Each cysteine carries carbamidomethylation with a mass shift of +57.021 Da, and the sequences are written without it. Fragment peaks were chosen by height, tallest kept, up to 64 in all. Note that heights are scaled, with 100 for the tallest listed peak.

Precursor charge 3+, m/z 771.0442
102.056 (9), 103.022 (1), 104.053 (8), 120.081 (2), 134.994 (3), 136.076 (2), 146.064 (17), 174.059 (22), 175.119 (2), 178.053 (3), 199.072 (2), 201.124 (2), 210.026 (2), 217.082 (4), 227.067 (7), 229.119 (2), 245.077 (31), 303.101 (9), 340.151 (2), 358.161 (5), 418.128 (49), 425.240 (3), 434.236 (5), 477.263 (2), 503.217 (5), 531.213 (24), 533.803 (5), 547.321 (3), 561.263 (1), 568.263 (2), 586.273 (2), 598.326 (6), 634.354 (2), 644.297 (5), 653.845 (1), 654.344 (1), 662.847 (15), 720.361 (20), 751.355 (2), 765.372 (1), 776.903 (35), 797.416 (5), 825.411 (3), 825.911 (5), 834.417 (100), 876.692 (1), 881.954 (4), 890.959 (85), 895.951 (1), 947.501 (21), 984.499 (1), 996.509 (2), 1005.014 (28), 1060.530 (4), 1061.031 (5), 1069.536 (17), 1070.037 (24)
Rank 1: [Acetyl]-MEDLLDLDEELRYSLATSR
Posterior probability: 0.99
Modified residues: acetylation on the N-terminus
Molecular formula: C98H159N25O37S
Precursor mass error: +2.5 ppm
Explained intensity: 96%
Source protein: Intraflagellar transport protein 43 homolog (IFT43, Q96FT9)
Residues: 1-19
Observed mass: 2310.111 Da
Stretches of unproven order: A16-S18
Interpreted peaks:
102.056 9 immonium E
103.022 1 n/a
104.053 8 immonium M
120.081 2 n/a
134.994 3 n/a
136.076 2 immonium Y
146.064 17 a1
174.059 22 b1
175.119 2 y1
178.053 3 n/a
199.072 2 n/a
201.124 2 int. SL
210.026 2 n/a
217.082 4 int. ED-CO
227.067 7 int. ED-H2O
229.119 2 int. DL
245.077 31 int. ED
303.101 9 b2
340.151 2 int. EDL-H2O
358.161 5 int. EDL
418.128 49 b3
425.240 3 n/a
434.236 5 y4
477.263 2 y8++
503.217 5 a4
531.213 24 b4
533.803 5 y9++
547.321 3 y5
561.263 1 n/a
568.263 2 n/a
586.273 2 n/a
598.326 6 y10++
634.354 2 y6
644.297 5 b5
653.845 1 y11-H2O++
654.344 1 y11-H2O++ M+1
662.847 15 y11++
720.361 20 y12++
751.355 2 n/a
765.372 1 precursor-NH3+++
776.903 35 y13++
797.416 5 y7
825.411 3 y14-H2O++
825.911 5 y14-NH3++
834.417 100 y14++
876.692 1 n/a
881.954 4 y15-H2O++
890.959 85 y15++
895.951 1 n/a
947.501 21 y16++
984.499 1 n/a
996.509 2 y17-NH3++
1005.014 28 y17++
1060.530 4 y18-H2O++
1061.031 5 y18-NH3++
1069.536 17 y18++
1070.037 24 y18++ M+1

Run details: Origin (species): Homo sapiens. The sample: strain: U2OS; material: cells; method: Q Exactive HF; fraction: F3. Proteins were proteolysed with trypsin. Precursors were fragmented using HCD.